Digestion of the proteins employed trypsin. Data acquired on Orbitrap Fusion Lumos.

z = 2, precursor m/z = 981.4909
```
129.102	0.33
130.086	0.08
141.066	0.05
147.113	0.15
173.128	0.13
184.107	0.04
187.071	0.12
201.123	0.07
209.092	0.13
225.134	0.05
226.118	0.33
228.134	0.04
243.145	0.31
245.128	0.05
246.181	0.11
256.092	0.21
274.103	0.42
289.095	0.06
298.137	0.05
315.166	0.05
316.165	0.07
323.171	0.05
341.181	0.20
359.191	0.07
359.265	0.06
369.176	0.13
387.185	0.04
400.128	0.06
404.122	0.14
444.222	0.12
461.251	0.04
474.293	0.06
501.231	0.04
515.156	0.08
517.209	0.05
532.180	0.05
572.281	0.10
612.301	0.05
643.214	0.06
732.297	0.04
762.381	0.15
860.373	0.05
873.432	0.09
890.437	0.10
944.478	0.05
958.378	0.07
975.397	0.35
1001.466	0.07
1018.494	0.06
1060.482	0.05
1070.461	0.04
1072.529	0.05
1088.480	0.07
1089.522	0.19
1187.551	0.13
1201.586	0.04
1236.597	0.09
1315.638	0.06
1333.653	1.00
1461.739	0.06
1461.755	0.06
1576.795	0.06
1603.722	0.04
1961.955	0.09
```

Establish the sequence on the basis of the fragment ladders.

Precursor m/z 981.4909 at 2+ works out to 1960.967 Da neutral mass.

y ladder, read from the C-terminal end, beginning with water plus a proton (19.018):
y1 147.113: +128.095 = K
y2 246.181: +99.068 = V
y3 359.265: +113.084 = L/I
y4 474.293: +115.028 = D
y6 762.381: +288.088 = a gap, perhaps C(+57.02) + Q
y7 890.437: +128.056 = Q
y8 1018.494: +128.057 = Q
y9 1089.522: +71.028 = A
y10 1236.597: +147.075 = F
y11 1333.653: +97.056 = P
y12 1461.755: +128.102 = K
From the final y ion to the whole peptide (MH+): 500.22 = a stretch of undetermined residues

Reading the b ions from the N-terminus, with a proton (1.007) as the start:
b(n) 187.071: +186.064 = a gap, perhaps W, or A + D, or E + G
b(n) 274.103: +87.032 = S
b(n) 387.185: +113.082 = L/I
b(n) 501.231: +114.046 = N
b(n) 873.432: +372.201 = a stretch of undetermined residues
b(n) 944.478: +71.046 = A
b(n) 1072.529: +128.051 = Q
b(n) 1603.722: +531.193 = a stretch of undetermined residues
What remains between the final b ion and the whole peptide (MH+, less water)? 340.24 = a stretch of undetermined residues

Sequence with mass gaps: [186.064 Da]SLNKPFAQQ[288.088 Da]DLVK. L stands for leucine or isoleucine, which have the same mass.

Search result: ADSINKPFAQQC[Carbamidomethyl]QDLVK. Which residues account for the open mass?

186.064 = AD (calculated 186.064)
288.088 = C[Carbamidomethyl]Q (calculated 288.089)
Its calculated mass is 1960.968 Da, and the precursor gives 1960.967.

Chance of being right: 99%
Fragment ions: 129.102 = y1-H2O, 130.086 = y1-NH3, 147.113 = y1, 173.128 = internal-SI-CO, 187.071 = b2, 201.123 = internal-SI, 228.134 = internal-IN, 243.145 = internal-NK, 245.128 = internal-PF, 246.181 = y2, 256.092 = b3-H2O, 274.103 = b3, 289.095 = internal-QC[Carbamidomethyl], 315.166 = internal-SIN, 316.165 = internal-PFA, 359.191 = a4, 359.265 = y3, 369.176 = b4-H2O, 387.185 = b4, 404.122 = internal-C[Carbamidomethyl]QD, 444.222 = internal-PFAQ, 474.293 = y4, 501.231 = b5, 517.209 = internal-C[Carbamidomethyl]QDL, 532.180 = internal-QC[Carbamidomethyl]QD, 572.281 = internal-PFAQQ, 612.301 = b6-NH3, 762.381 = y6, 873.432 = b8, 890.437 = y7, 944.478 = b9, 1001.466 = y8-NH3, 1018.494 = y8, 1072.529 = b10, 1089.522 = y9, 1236.597 = y10, 1315.638 = y11-H2O, 1333.653 = y11, 1461.755 = y12, 1603.722 = b14